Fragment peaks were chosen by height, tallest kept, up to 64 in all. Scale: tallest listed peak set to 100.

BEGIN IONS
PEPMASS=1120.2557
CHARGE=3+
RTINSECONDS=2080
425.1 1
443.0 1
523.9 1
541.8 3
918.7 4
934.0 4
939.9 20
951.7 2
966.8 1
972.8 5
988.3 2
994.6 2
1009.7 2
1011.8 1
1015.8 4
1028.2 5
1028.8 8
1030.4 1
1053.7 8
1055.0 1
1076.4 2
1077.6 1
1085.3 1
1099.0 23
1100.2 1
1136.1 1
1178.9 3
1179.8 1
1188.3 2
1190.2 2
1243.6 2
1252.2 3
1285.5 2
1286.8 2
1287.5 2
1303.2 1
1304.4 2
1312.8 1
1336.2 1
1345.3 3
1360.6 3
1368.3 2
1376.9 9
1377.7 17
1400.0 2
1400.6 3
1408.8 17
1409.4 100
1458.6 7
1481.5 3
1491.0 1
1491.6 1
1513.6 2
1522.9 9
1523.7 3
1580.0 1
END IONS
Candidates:
1) SLIEVPM[Oxidation]SESTIPHKVIGSFC[Carbamidomethyl]GGNVM[Oxidation]LKPAK (confident)
Elemental formula: C147H244N38O45S3 | Calculated mass: 3357.7135 Da | Mass error: +9.5 ppm | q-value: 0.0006 | Observed mass: 3357.745 Da | Order taken from the database: S1-L2, E4-V5, M7-S8, S10-I12, H14-I17, G18-K31
Annotation: 1409.4 [y26^2] | 939.9 [y26^3 or b17^2] | 1053.7 [y29^3] | 1028.8 [y19^2] | 1523.7 [y28^2] | 1178.9 [y22^2] | 1481.5 [y14] | 1400.6 [b13] | 1360.6 [y25^2] | 1243.6 [y23^2] | 1400.0 [y26-H2O^2] | 1513.6 [b28-H2O^2]

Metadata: The origin of the sample is Trichococcus patagoniensis. Conditions of this sample: strain: DSM 18806T; material: cells; treatment: growth at 0 °C; extract: French press lysate, in-gel tryptic digest; fraction: gel slice d. Cleaved with trypsin. MS2 spectra: CID, acquired on LTQ Orbitrap. Expect fragment mass errors of up to 0.5 m/z.